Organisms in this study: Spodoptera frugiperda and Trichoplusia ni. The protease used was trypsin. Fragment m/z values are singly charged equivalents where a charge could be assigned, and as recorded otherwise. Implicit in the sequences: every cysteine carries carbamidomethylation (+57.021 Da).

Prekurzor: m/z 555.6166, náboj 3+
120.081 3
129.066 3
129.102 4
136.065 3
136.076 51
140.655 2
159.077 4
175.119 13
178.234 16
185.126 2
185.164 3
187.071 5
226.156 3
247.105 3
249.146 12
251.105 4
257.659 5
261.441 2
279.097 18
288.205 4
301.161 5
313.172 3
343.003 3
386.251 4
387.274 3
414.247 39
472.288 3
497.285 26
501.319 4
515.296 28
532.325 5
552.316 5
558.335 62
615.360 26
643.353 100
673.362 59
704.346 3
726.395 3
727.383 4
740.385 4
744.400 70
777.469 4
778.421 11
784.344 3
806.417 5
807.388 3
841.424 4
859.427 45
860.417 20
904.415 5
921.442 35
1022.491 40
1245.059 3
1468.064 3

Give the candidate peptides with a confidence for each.
- RSGLTQYDADGNVIR - very strong, 99%

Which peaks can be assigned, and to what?
imm Y 136.08, internal DA-CO 159.08, y1+ 175.12, internal DA 187.07, b5-H2O++ 249.15, internal YD-CO 251.11, internal YD 279.10, y2+ 288.21, b3+ 301.16, b6-H2O++ 313.17, a4+ 386.25, y3+ 387.27, b4+ 414.25, b5-H2O+ 497.29, y4+ 501.32, b5+ 515.30, y5+ 558.34, a6+ 615.36, b6+ 643.35, y6+ 673.36, y7-H2O+ 726.40, y7+ 744.40, a7+ 778.42, b7+ 806.42, y8-H2O+ 841.42, y8+ 859.43, b8-NH3+ 904.42, b8+ 921.44, y9+ 1022.49

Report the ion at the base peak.
m/z 643.353 is identified as b6+, representing the first 6 residues (RSGLTQ), charge 1+.